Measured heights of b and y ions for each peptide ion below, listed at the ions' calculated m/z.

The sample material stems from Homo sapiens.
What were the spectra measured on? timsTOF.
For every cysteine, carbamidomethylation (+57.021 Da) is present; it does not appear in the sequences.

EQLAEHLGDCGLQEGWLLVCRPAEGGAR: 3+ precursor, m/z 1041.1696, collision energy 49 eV
258.108 / 56 "b2"
360.199 / 38 "y4"
442.230 / 91 "b4"
560.279 / 56 "y6"
649.854 / 32 "y12^2+"
657.331 / 67 "y7"
708.331 / 59 "b6"
771.404 / 100 "y14^2+"
821.415 / 31 "b7"
878.437 / 77 "b8"
985.007 / 65 "y18^2+"
1065.023 / 55 "y19^2+"
1122.536 / 56 "y20^2+"
1151.047 / 41 "y21^2+"
1207.589 / 73 "y22^2+"
1276.118 / 54 "y23^2+"
1340.640 / 38 "y24^2+"

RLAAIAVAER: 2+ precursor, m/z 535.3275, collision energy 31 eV
412.267 / 62 "b4"
525.351 / 56 "b5"
545.304 / 45 "y5"
596.388 / 72 "b6"
658.388 / 43 "y6"
695.456 / 42 "b7"
729.425 / 100 "y7"
766.493 / 71 "b8"
800.462 / 22 "y8"
895.536 / 63 "b9"
913.547 / 39 "y9"

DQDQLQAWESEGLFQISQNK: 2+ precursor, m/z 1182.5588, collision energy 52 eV
261.156 / 21 "y2"
359.120 / 57 "b3"
389.214 / 37 "y3"
476.246 / 98 "y4"
487.178 / 72 "b4"
589.330 / 52 "y5"
600.262 / 100 "b5"
717.389 / 32 "y6"
728.321 / 22 "b6"
799.358 / 94 "b7"
864.457 / 41 "y7"
977.541 / 10 "y8"
985.437 / 56 "b8"
1034.563 / 24 "y9"
1114.480 / 17 "b9"
1163.605 / 31 "y10"
1201.512 / 44 "b10"
1250.638 / 5 "y11"
1330.555 / 18 "b11"
1379.680 / 4 "y12"
1565.759 / 11 "y13"
1636.797 / 22 "y14"